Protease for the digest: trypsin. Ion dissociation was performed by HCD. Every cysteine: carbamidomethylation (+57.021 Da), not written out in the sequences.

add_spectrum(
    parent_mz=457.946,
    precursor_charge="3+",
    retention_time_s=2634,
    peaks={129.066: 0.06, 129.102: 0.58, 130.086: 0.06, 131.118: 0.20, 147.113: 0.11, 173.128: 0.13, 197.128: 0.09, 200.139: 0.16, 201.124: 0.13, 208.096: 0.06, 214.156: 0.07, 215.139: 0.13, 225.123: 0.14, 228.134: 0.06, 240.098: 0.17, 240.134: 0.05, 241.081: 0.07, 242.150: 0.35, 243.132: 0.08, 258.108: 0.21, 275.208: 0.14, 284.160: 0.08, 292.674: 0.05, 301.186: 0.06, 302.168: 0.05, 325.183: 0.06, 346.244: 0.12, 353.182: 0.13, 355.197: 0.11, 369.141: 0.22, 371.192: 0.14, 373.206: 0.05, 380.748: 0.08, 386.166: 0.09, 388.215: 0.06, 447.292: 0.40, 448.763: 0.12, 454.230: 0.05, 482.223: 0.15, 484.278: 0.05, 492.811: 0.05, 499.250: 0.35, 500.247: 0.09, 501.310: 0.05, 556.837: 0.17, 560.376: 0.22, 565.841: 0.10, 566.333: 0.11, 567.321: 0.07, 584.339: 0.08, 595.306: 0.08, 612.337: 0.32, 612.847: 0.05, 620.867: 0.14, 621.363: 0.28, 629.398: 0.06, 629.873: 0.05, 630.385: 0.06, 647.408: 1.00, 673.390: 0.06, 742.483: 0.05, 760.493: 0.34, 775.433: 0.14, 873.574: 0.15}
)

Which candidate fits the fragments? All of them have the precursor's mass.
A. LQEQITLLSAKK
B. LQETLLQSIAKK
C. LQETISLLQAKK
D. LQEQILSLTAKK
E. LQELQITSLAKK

D, peptide LQEQILSLTAKK. Looking at matched b and y ions, we get 12 for A, 7 for B, 7 for C, 15 for D and 12 for E.

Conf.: 99%
Peaks accounted for:
147.113,y_1
275.208,y_2
346.244,y_3
447.292,y_4
560.376,y_5
647.408,y_6
760.493,y_7
380.748,y_7++
873.574,y_8
565.841,y_10++
629.873,y_11++
242.150,b_2
371.192,b_3
499.250,b_4
612.337,b_5
129.102,y_1-H2O
130.086,y_1-NH3
629.398,y_6-H2O
630.385,y_6-NH3
742.483,y_7-H2O
492.811,y_9-NH3++
556.837,y_10-H2O++
620.867,y_11-H2O++
621.363,y_11-NH3++
225.123,b_2-NH3
353.182,b_3-H2O
482.223,b_4-NH3
595.306,b_5-NH3
214.156,a_2
584.339,a_5
173.128,internal LS-CO
197.128,internal LT-H2O
200.139,internal AK
201.124,internal LS
215.139,internal LT
240.098,internal QE-H2O
258.108,internal QE
284.160,internal SLT-H2O
301.186,internal TAK
302.168,internal SLT
373.206,internal SLTA
386.166,internal QEQ
484.278,internal EQIL